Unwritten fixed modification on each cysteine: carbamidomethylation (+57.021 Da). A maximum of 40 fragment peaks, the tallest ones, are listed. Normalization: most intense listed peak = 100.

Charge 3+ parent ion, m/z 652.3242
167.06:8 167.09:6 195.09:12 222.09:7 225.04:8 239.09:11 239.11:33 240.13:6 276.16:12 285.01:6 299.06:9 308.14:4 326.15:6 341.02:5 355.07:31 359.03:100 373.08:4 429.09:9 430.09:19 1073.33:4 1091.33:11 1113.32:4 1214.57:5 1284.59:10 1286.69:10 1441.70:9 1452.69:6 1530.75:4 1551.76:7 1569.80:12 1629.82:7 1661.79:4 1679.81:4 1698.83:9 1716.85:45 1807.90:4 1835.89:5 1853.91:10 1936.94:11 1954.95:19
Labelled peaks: y2 276.16 | y11 1286.69 | y13 1530.75 | y14 1629.82 | y15 1716.85 | y16 1853.91 | b2 239.11 | b3 326.15 | b13 1452.69 | b14 1551.76 | b15 1679.81 | b16 1807.90 | y15-H2O 1698.83 | y16-H2O 1835.89 | b3-H2O 308.14 | b15-H2O 1661.79 | prec 1954.95
Sequence: THSVEDAGRKQQDVQKE (0.99)
Chemical formula: C79H131N27O31; Calculated monoisotopic mass: 1953.9504 Da; Bonds covered: 9 of 16; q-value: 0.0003; Species: Homo sapiens; Observed mass: 1953.951 Da

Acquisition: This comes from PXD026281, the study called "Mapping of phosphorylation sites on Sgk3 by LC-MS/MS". The sample was obtained from Homo sapiens. Recorded for this sample: strain: HEK 293T cells (expression host); material: purified recombinant Sgk3 protein; extract: GluC digest. Peptides were produced with Glu-C as the protease. Data were collected on Q Exactive. Peaks come from MaxQuant's processed lists, in which most multiply charged fragments are given as 1+.